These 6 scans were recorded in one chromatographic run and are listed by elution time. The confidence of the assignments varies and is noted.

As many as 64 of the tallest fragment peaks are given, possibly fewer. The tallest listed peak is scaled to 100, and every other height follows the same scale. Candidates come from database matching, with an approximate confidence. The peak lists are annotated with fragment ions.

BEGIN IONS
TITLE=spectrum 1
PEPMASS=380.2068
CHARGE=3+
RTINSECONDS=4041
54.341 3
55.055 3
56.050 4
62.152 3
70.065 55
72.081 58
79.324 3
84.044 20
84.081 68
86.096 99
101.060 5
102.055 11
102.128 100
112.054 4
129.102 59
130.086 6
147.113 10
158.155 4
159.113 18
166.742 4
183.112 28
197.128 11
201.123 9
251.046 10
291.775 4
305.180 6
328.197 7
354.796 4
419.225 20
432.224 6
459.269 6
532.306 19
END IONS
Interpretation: no reliable match

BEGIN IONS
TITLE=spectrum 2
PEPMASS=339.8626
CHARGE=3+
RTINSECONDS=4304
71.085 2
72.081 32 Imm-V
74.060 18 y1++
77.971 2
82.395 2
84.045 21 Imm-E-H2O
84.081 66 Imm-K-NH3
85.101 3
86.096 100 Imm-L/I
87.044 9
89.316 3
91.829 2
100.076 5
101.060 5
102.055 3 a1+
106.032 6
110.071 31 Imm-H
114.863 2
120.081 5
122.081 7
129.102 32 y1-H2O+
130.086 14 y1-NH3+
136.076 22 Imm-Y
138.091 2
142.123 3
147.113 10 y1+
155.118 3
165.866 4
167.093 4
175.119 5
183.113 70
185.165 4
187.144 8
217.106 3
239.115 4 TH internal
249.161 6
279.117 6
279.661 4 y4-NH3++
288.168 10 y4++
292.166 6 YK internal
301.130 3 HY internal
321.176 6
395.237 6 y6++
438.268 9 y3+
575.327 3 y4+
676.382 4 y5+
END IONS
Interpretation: EVITHYKK
Confidence: 80%

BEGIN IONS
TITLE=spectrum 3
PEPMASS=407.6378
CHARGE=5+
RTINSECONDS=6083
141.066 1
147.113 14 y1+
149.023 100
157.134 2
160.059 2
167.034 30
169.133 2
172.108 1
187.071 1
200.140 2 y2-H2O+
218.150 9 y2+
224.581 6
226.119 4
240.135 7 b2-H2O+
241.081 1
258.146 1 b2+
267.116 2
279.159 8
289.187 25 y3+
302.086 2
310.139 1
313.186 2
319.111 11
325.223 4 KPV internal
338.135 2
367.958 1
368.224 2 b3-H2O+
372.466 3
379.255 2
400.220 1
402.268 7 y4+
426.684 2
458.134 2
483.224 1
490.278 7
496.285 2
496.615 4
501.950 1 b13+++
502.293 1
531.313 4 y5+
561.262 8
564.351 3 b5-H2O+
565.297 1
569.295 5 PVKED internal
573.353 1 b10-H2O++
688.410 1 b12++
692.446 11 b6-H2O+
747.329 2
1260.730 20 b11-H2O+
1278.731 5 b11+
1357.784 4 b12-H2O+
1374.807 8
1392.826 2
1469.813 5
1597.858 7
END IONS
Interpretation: EKKPVKPVKEDPQELAAK
Confidence: 90%

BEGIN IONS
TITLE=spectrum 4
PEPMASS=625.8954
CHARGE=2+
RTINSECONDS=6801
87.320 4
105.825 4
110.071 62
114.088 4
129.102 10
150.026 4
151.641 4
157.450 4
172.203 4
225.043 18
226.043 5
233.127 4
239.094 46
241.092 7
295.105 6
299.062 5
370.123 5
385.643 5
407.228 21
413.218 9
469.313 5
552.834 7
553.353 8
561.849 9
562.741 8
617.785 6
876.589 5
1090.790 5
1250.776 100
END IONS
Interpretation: no peptide assigned

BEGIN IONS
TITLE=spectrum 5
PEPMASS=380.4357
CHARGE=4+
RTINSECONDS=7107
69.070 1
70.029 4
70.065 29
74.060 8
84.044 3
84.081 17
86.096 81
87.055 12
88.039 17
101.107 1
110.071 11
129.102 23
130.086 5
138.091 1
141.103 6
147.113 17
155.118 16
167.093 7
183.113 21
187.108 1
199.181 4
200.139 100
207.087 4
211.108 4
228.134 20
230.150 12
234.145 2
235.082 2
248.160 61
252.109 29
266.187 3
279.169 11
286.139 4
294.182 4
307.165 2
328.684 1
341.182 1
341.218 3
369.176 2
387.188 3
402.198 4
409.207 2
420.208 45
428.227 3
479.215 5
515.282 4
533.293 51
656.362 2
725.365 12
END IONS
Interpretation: no confident match

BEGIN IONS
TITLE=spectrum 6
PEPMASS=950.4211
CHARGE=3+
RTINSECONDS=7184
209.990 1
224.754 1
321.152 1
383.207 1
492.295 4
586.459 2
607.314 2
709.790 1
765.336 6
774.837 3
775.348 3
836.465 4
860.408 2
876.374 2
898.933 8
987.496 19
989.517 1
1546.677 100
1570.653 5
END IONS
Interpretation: not identified

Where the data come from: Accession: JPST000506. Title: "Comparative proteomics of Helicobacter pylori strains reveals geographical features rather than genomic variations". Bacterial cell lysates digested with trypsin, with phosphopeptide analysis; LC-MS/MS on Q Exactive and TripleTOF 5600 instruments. Sample details: organism: Helicobacter pylori. The enzyme used for digestion was trypsin.